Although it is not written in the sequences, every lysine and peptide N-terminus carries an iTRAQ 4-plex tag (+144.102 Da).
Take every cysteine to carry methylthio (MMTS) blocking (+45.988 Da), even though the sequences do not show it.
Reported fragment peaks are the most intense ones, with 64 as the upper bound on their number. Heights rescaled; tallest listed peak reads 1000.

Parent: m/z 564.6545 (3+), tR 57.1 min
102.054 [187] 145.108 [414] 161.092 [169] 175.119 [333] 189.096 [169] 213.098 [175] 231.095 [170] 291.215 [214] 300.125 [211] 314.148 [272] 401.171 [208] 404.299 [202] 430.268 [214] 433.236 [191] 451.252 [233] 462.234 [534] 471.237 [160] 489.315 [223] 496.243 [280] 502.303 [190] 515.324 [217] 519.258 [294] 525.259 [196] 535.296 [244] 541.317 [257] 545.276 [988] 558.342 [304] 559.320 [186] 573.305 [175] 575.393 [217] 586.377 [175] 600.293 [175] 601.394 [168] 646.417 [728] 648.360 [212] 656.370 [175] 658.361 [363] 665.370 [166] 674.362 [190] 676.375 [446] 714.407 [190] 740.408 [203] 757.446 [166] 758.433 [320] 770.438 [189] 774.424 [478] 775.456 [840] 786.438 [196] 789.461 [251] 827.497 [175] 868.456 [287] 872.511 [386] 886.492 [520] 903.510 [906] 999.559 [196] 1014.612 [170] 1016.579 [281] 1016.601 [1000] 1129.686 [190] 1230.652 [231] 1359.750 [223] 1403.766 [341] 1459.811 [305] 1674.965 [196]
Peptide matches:
1. STETILQEAQKR | secure, 99%
Mods: only the fixed ones | Monoisotopic mass: 1690.9457 Da | Explained intensity: 44% | Order taken from the database: S1-T2, A9-K11
Annotation: 175.12 y1; 462.23 b3; 545.28 b4-H2O; 558.34 y3-NH3; 646.42 y4; 658.36 b5-H2O; 676.38 b5; 757.45 y5-H2O; 758.43 y5-NH3; 775.46 y5; 789.46 b6; 886.49 y6-NH3; 903.51 y6; 999.56 y7-NH3; 1016.60 y7; 1129.69 y8; 1359.75 y10

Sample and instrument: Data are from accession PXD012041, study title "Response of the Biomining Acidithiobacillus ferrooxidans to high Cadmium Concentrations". Sample source (organism): Acidithiobacillus ferrooxidans ATCC 53993. Sample conditions: strain: ATCC 53993; material: cells; itraq mix: control (114), adapted to 100 mM CdSO4 (115), 60 min shock in 75 mM CdSO4 (116). Protease: trypsin. Spectra from TripleTOF 5600.